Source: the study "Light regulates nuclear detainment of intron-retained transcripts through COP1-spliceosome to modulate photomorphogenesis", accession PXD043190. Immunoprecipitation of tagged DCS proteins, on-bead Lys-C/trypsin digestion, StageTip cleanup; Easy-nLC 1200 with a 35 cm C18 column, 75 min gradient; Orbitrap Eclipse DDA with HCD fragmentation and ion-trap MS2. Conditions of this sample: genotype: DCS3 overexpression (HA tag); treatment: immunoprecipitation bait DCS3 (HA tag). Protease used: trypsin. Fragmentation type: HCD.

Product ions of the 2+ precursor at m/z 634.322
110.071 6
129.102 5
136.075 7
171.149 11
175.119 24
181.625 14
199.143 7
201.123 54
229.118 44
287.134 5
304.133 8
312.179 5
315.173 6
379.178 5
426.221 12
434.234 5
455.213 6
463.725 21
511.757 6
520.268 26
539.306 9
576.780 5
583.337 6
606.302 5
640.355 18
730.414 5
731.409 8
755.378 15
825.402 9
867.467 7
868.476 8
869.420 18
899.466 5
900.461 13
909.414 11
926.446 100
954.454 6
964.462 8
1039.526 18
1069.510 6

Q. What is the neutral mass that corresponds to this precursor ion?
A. Applying (m/z − 1.00728) × 2 yields 1266.629 Da.

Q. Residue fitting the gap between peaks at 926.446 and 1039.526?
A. Taking the difference yields 113.080, in agreement with leucine or isoleucine (L/I), residue mass 113.084.

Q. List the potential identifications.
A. DLIGNDTLNHR
Estimated probability: 99%
Runners-up: n/a

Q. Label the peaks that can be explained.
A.
ion	m/z
y8	926.446
a2	201.123
b2	229.118
y9++	520.268
y1	175.119
y8++	463.725
y5	640.355
y9	1039.526
y7	869.420
y6	755.378
y3	426.221
y8-NH3	909.414
b8-NH3	825.402
y4	539.306
y9-NH3++	511.757
immonium H	110.071
y8-NH3++	455.213
y2	312.179